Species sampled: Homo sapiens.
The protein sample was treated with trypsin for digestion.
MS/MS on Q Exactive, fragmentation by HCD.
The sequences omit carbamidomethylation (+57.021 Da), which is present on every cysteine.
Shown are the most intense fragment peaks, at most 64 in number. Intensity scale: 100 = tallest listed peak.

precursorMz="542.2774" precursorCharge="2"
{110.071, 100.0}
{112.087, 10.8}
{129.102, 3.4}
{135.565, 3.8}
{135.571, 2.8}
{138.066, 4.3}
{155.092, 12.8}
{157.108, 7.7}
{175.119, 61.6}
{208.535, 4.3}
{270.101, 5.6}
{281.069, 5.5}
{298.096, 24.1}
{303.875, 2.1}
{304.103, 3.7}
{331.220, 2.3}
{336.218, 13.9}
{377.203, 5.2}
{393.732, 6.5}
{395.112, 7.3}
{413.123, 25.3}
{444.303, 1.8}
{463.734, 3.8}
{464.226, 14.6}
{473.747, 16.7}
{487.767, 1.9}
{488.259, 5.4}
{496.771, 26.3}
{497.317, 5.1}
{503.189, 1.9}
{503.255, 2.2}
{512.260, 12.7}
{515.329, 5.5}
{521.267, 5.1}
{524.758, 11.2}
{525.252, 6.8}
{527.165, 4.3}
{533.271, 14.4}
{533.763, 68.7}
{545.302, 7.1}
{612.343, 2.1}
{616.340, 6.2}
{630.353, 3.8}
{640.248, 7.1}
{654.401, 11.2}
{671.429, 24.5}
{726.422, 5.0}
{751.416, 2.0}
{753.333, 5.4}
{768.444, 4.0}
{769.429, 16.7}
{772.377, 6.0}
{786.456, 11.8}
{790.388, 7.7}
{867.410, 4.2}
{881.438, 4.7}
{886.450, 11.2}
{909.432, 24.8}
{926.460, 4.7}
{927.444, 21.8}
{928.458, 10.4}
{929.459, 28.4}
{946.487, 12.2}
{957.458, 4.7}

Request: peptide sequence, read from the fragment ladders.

The precursor ion at m/z 542.2774 carries charge 2+, so its neutral mass is 1082.540 Da.

With water plus a proton (19.018) as the starting point, the y ladder from the C-terminus reads:
y1 175.119: +156.101 = R
y2 331.220: +156.101 = R
y3 444.303: +113.083 = L/I
y5 671.429: +227.126 = a gap that may be A + R, or L/I + N, or Q + V (this step gives no order)
y6 786.456: +115.027 = D
y7 946.487: +160.031 = C(+57.02)
Last y ion to whole peptide (MH+): 137.06 = H

b ladder (N-terminus first), start = proton (1.007):
b2 298.096: +297.089 = a gap that may be C(+57.02) + H (this step gives no order)
b3 413.123: +115.027 = D
b4 527.165: +114.042 = N
b5 640.248: +113.083 = L/I
b6 753.333: +113.085 = L/I
b7 909.432: +156.099 = R
From: last b ion; to: whole peptide (MH+ - H2O); difference: 156.10 = R

With a calculated mass of 1082.540 Da, HCDNLLRR is the matched peptide. The ladders do not distinguish L from I.

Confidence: 0.99
Fragment annotation: {"110.07": "immonium H", "112.09": "immonium R-17", "157.11": "y1-18", "175.12": "y1", "270.10": "a2", "298.10": "b2", "331.22": "y2", "336.22": "y5^2+", "393.73": "y6^2+", "395.11": "b3-18", "413.12": "b3", "444.30": "y3", "473.75": "y7^2+", "497.32": "NLLR internal", "503.19": "CDNL internal", "527.17": "b4", "533.27": "precursor-18^2+", "533.76": "precursor-17^2+", "640.25": "b5", "654.40": "y5-17", "671.43": "y5", "753.33": "b6", "768.44": "y6-18", "769.43": "y6-17", "786.46": "y6", "881.44": "a7", "909.43": "b7", "929.46": "y7-17", "946.49": "y7"}